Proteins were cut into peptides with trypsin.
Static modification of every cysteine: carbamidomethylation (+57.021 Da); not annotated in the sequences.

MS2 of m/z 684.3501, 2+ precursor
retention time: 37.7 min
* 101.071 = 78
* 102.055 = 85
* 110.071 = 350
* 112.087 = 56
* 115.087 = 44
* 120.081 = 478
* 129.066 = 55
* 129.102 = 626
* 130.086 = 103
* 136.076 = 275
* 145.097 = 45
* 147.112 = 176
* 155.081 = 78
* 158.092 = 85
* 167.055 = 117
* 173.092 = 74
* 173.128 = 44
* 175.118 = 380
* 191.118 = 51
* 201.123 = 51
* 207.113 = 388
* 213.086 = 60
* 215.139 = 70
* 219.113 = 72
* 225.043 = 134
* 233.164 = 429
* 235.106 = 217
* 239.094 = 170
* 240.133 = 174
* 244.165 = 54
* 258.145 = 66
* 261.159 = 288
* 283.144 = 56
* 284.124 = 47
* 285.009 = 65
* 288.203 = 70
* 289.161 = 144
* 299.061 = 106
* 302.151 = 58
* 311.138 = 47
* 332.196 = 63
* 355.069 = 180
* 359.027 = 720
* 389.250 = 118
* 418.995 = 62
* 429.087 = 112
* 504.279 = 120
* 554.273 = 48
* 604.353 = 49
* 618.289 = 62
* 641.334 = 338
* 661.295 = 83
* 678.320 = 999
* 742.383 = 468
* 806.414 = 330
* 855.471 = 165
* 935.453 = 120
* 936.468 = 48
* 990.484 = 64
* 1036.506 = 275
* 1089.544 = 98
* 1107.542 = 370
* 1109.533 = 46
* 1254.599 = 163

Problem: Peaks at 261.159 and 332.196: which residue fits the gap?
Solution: The residue matching the gap of 71.037 is alanine (A), residue mass 71.037.

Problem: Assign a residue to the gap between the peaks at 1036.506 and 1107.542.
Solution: The spacing of 71.036 matches alanine (A), whose residue mass is 71.037.

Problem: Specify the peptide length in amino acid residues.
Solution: Residue count: 12.

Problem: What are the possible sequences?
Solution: IFATEKPYEGGR
Probability: 0.99

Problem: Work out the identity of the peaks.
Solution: y1 = 175.118 | y3 = 289.161 | y6 = 678.320 | y7 = 806.414 | y8 = 935.453 | y9 = 1036.506 | y10 = 1107.542 | y10^2 = 554.273 | y11 = 1254.599 | b2 = 261.159 | b3 = 332.196 | y1-17 = 158.092 | y6-17 = 661.295 | a2 = 233.164 | internal AT-28 = 145.097 | internal AT-18 = 155.081 | internal AT = 173.092 | internal FA-28 = 191.118 | internal FA = 219.113 | internal EK-18 = 240.133 | internal EK = 258.145 | E immonium = 102.055 | R-17 immonium = 112.087 | F immonium = 120.081 | Y immonium = 136.076

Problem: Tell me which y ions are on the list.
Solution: y1, y3, y6, y7, y8, y9, y10 and y11.